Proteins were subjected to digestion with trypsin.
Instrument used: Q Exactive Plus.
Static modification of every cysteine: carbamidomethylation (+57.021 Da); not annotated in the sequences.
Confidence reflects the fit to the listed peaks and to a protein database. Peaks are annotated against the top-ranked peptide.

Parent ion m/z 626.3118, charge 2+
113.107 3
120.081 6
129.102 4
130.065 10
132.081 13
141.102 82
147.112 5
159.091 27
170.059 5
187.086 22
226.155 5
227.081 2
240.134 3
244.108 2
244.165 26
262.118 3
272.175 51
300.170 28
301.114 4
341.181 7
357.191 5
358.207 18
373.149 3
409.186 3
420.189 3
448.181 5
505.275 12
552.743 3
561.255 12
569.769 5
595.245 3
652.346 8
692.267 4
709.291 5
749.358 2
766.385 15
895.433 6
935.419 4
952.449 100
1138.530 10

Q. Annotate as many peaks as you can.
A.
| m/z | ion |
|---|---|
| 147.112 | y1 +K |
| 244.165 | y2 +P |
| 358.207 | y3 +N |
| 505.275 | y4 +F |
| 652.346 | y5 +F |
| 766.385 | y6 +N |
| 895.433 | y7 +E |
| 952.449 | y8 +G |
| 1138.530 | y9 +W |
| 569.769 | y9²⁺ |
| 300.170 | b2 +LW |
| 357.191 | b3 +G |
| 129.102 | y1-H2O |
| 226.155 | y2-H2O |
| 341.181 | y3-NH3 |
| 749.358 | y6-NH3 |
| 935.419 | y8-NH3 |
| 561.255 | y9-NH3²⁺ |
| 272.175 | a2 |
| 244.108 | int WG |
| 262.118 | int NF |
| 301.114 | int GEN |
| 373.149 | int WGE |
| 409.186 | int NFF |
| 448.181 | int GENF |
| 120.081 | imm F |
| 159.091 | imm W |

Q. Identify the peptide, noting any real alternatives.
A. LWGENFFNPK
Confidence: 0.99

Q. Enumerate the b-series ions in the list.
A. b2 and b3.

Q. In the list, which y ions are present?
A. y1, y2, y3, y4, y5, y6, y7, y8 and y9.

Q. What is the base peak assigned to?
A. At m/z 952.449 the ion is y8, which denotes the last 8 residues (GENFFNPK), charge 1+.